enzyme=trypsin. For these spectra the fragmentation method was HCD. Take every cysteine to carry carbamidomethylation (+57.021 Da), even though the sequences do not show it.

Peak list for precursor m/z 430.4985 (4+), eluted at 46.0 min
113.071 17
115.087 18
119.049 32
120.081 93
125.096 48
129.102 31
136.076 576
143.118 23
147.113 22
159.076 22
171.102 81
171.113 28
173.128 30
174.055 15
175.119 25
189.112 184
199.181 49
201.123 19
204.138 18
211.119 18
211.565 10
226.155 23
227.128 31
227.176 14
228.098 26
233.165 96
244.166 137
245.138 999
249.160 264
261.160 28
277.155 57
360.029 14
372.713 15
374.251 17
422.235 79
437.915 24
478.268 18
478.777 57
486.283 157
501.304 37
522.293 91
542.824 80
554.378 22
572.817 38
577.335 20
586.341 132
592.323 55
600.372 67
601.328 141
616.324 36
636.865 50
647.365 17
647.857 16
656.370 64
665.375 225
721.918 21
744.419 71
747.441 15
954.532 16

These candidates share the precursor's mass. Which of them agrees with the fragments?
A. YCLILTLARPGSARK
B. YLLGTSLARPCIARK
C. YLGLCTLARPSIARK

Answer: B
The b and y ion matches total 2 for A, 12 for B and 5 for C.

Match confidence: 99%
Assigned peaks: 136.076 (immonium Y) | 249.160 (a(2)) | 665.375 (y(12)^2+) | 486.283 (y(8)^2+) | 586.341 (y(10)^2+) | 542.824 (y(9)^2+) | 744.419 (y(6)) | 656.370 (y(12)-H2O^2+) | 277.155 (b(2)) | 636.865 (y(11)^2+) | 129.102 (y(1)-H2O) | 147.113 (y(1)) | 721.918 (y(13)^2+) | 577.335 (y(10)-H2O^2+) | 647.365 (y(5)) | 374.251 (y(3)) | 954.532 (y(8)-NH3) | 372.713 (y(6)^2+)